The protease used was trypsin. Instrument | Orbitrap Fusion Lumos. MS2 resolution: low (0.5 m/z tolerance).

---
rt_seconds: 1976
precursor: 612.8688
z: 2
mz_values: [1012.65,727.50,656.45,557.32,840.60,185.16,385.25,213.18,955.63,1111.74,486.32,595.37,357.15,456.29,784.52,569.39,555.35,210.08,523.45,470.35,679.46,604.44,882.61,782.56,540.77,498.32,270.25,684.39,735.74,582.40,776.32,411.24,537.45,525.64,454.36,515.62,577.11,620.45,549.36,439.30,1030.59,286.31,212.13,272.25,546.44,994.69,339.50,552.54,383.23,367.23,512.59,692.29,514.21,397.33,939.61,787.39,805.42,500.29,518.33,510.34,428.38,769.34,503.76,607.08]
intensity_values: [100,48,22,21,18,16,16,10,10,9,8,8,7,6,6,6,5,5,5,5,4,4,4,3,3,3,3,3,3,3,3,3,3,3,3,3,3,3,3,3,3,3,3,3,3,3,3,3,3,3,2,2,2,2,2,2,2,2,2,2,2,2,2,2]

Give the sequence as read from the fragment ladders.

Charge 2+ and m/z 612.8688 put the neutral mass of the precursor at 1223.723 Da.

Reading the y ions from the C-terminus, with water plus a proton (19.018) as the start:
y? 486.32: +467.30 = unidentified residues
y? 557.32: +71.00 = A
y? 656.45: +99.13 = V
y? 727.50: +71.05 = A
y? 840.60: +113.10 = L/I
y? 955.63: +115.03 = D
y? 1012.65: +57.02 = G
y? 1111.74: +99.09 = V
Last y ion to MH+: 112.99 = L/I

Here is the b series, read from the N-terminus and starting from a proton (1.007):
b2 213.18: +212.17 = perhaps D + P, or L/I + V (order unknown)
b? 498.32: +285.14 = perhaps E + R, or V + W (order unknown)
b? 569.39: +71.07 = A

Partial sequence: LVGDLAVA[gap 467.30]. Read L as L or I.

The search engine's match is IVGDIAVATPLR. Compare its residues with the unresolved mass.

Gap 467.30 -> TPLR (467.286)
The peptide's calculated mass is 1223.724 Da.

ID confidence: near certain, 99%
Explained peaks: 185.16 a2+ | 213.18 b2+ | 385.25 b4+ or y3+ | 470.35 a5+ | 486.32 y4+ | 498.32 b5+ | 557.32 y5+ | 569.39 b6+ | 656.45 y6+ | 727.50 y7+ | 840.60 y8+ | 955.63 y9+ | 994.69 y10-H2O+ | 1012.65 y10+ | 1111.74 y11+